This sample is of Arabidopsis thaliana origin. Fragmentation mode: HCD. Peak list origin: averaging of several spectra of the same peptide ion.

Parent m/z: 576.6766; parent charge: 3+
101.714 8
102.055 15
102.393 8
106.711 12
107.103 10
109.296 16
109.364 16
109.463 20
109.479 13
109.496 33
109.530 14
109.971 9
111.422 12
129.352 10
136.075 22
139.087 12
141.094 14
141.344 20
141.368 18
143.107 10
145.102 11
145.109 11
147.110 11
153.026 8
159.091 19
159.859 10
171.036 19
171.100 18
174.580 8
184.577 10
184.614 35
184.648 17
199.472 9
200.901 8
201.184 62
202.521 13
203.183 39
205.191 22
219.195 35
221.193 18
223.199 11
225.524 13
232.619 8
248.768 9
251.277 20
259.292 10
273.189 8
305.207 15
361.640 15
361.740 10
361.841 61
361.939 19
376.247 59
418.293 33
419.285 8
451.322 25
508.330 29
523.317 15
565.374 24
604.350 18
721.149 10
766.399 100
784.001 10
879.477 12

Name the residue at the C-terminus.
Residue: lysine (K).

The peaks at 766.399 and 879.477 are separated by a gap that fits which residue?
For a gap of 113.078, the match is leucine or isoleucine (L/I), with residue mass 113.084.

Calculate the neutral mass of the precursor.
With 1.00728 as the proton mass, (m/z − 1.00728) × 3 = 1727.008 Da.

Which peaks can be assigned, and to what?
102.055: E immonium
305.207: whole tag
376.247: b1
451.322: y1
508.330: y2
523.317: b2
766.399: b4
879.477: b5

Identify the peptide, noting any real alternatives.
(+304.21)-AFQDLIVEGK(+304.21) (secure, 99%)